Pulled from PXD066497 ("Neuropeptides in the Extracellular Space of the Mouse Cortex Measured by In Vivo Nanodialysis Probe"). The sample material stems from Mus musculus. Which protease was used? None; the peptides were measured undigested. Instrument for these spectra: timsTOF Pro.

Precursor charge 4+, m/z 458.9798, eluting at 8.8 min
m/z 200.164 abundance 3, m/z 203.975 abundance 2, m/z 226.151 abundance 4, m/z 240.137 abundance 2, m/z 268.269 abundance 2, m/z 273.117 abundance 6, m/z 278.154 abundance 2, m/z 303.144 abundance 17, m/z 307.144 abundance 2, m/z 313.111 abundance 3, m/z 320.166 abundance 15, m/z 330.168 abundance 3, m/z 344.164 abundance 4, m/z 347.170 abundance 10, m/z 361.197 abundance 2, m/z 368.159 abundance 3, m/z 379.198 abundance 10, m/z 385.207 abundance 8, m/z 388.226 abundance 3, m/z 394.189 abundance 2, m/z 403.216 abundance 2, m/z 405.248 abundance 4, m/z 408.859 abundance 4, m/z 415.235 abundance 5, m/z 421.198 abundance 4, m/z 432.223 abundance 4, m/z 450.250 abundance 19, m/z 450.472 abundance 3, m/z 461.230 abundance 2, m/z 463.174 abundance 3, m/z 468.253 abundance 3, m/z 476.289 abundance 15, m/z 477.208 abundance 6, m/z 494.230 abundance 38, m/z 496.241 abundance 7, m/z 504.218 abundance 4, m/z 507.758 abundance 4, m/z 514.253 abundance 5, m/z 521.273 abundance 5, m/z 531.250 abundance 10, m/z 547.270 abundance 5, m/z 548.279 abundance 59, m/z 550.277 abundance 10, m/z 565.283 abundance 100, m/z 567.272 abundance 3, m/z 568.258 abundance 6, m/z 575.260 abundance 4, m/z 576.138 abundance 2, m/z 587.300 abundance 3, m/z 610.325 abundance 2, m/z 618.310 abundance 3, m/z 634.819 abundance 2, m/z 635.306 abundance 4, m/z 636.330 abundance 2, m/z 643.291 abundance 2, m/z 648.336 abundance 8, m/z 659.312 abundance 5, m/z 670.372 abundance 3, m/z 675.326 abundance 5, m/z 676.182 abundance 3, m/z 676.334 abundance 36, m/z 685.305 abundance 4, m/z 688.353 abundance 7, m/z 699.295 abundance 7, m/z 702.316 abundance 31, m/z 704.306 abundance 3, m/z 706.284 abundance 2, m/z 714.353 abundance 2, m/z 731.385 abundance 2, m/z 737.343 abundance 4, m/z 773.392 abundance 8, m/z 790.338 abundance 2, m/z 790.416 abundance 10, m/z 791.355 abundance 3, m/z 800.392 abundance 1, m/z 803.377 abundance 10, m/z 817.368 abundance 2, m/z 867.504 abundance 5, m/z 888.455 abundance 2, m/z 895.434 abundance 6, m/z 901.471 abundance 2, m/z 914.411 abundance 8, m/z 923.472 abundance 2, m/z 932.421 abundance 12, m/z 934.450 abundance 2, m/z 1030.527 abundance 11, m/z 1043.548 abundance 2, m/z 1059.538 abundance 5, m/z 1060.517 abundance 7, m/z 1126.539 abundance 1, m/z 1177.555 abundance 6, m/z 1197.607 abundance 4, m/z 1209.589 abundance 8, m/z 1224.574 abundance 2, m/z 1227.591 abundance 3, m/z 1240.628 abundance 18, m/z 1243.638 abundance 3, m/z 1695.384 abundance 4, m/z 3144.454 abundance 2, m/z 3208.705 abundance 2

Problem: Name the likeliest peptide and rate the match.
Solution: YRIDQPKETHAFGRD - very strong, 99%

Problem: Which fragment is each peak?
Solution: 347.170 -> y3, 494.230 -> y4, 565.283 -> y5, 803.377 -> y7, 932.421 -> y8, 1060.517 -> y9, 320.166 -> b2, 548.279 -> b4, 676.334 -> b5, 773.392 -> b6, 901.471 -> b7, 1030.527 -> b8, 634.819 -> b10++, 273.117 -> y2-NH3, 477.208 -> y4-NH3, 547.270 -> y5-H2O, 685.305 -> y6-NH3, 914.411 -> y8-H2O, 303.144 -> b2-NH3, 531.250 -> b4-NH3, 659.312 -> b5-NH3, 361.197 -> FGR internal

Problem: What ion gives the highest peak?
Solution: Peak m/z 565.283 -> y5: the last 5 residues (AFGRD), charge 1+.

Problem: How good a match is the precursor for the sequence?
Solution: The m/z should be 458.9814 in theory, so the error is -3.5 ppm.

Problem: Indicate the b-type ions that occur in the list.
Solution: b2, b4, b5, b6, b7, b8 and b10.